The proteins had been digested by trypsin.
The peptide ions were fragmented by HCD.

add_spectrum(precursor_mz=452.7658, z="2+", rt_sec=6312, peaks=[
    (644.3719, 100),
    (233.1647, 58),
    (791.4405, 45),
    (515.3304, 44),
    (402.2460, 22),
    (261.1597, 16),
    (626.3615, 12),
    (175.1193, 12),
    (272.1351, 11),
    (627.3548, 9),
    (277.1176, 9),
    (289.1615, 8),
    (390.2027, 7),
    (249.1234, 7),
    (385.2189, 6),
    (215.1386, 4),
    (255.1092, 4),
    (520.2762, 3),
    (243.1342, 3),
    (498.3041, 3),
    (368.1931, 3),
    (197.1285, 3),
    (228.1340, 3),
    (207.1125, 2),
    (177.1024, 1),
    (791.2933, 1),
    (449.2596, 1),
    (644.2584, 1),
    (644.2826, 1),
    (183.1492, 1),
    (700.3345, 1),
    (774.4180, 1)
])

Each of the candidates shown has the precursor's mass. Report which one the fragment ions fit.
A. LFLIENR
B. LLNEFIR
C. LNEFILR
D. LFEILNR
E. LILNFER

Best fit: D
Ion matches (b and y): 5 for A, 2 for B, 3 for C, 8 for D and 2 for E.

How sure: 0.99
Peak identities: y1 = 175.12, internal EI-28 = 215.14, internal LN = 228.13, a2 = 233.16, internal EI = 243.13, internal FE-28 = 249.12, b2 = 261.16, y2-17 = 272.14, internal FE = 277.12, y2 = 289.16, y3-17 = 385.22, b3 = 390.20, y3 = 402.25, y4-17 = 498.30, y4 = 515.33, y5-18 = 626.36, y5 = 644.37, y6-17 = 774.42, y6 = 791.44